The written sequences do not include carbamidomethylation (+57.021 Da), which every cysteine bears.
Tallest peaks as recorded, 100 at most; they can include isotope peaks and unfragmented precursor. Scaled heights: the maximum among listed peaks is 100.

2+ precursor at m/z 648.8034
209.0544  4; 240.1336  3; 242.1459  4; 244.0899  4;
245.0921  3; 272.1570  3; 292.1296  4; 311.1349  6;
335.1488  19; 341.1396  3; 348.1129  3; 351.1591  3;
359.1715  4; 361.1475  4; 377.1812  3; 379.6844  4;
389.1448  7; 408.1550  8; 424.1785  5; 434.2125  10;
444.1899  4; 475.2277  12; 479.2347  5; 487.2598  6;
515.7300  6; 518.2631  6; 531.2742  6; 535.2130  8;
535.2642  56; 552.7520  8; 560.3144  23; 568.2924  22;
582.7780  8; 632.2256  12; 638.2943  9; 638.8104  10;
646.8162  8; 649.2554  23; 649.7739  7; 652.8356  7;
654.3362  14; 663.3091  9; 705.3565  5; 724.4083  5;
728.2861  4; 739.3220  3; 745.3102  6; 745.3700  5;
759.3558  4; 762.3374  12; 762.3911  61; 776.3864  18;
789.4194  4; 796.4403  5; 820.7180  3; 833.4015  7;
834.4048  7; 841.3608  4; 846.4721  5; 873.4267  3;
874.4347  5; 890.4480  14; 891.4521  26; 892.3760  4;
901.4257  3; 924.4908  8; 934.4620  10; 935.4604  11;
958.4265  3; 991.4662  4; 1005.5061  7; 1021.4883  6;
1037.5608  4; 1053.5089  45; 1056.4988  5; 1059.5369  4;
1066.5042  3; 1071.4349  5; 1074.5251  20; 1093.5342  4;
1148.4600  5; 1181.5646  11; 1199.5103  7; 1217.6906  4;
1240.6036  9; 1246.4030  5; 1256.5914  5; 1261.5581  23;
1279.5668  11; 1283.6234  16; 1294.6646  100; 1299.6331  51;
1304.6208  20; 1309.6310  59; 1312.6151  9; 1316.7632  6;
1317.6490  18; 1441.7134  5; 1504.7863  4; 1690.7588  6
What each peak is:
y2 +CR	335.1488
y3 +V	434.2125
y4 +T	535.2642
y6 +NI	762.3911
y7 +Q	890.4480
y8 +Y	1053.5089
y9 +Q	1181.5646
b2 +DQ	244.0899
b4 +YQ	535.2130
b6 +NI	762.3374
y6-NH3	745.3700
y7-NH3	873.4267
y9-NH3++	582.7780
b3-H2O	389.1448
b5-NH3	632.2256
b6-NH3	745.3102
Possible sequences: {"DQYQNITVCR": "99%"}
Precursor error: -0.5 ppm
Protein match: X-ray repair cross-complementing protein 5 (Xrcc5, P27641)
Protein's organism: Mus musculus

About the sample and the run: The sample was taken from Mus musculus. Digestion of the proteins employed trypsin. Data were collected on timsTOF Pro 2. Fragment m/z values are singly charged equivalents where a charge could be assigned, and as recorded otherwise.